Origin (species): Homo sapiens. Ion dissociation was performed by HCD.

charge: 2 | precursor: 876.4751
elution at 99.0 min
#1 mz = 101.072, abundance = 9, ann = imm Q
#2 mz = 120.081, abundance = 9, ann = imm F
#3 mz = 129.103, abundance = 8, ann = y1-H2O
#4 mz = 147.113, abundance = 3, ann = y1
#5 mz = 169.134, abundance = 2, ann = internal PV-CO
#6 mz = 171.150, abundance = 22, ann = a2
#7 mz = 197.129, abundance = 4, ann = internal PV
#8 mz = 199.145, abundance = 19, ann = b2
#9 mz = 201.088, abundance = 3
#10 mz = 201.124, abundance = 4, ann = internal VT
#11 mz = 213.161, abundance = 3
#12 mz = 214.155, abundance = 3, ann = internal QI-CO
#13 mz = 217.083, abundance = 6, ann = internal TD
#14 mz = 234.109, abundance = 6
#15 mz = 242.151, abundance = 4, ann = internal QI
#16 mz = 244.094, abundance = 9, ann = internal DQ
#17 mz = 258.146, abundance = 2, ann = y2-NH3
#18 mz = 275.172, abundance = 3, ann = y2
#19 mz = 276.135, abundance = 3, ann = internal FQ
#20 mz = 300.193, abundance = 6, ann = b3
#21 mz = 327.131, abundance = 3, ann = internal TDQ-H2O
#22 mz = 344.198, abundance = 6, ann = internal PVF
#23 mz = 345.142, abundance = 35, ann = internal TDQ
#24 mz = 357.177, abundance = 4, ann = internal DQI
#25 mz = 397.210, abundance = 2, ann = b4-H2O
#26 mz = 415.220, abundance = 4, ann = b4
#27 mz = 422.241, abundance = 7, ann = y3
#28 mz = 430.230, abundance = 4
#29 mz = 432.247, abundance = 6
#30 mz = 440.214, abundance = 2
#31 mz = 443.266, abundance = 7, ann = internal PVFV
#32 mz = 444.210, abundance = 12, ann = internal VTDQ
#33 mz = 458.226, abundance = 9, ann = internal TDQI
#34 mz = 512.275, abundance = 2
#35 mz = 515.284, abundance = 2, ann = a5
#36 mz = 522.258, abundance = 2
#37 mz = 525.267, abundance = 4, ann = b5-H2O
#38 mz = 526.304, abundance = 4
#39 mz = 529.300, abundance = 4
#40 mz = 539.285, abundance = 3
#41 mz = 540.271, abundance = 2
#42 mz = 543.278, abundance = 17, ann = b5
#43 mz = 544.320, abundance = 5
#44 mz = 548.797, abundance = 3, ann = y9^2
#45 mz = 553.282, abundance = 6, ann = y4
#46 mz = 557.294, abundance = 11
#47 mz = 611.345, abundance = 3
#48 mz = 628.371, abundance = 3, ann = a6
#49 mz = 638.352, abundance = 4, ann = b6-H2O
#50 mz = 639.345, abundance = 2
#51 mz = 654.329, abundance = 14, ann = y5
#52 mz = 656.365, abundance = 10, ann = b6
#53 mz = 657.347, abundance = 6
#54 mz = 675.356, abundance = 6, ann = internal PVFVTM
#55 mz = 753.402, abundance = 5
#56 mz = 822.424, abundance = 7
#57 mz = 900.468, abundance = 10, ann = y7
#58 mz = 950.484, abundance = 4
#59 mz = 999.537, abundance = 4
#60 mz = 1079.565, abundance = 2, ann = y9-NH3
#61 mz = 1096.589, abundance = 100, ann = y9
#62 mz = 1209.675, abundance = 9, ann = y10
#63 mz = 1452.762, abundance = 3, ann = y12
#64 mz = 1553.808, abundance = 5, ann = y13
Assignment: VVTDQIPVFVTMFQK
Confidence: almost certain, 99%
Calculated mass: 1750.9328 Da
Precursor error: +1.6 ppm
Explained intensity: 82%
Cleavages seen: 11 of 14
Taxon: Homo sapiens
Neutral mass: 1750.936 Da
Order taken from the database: P7-V8, F9-V10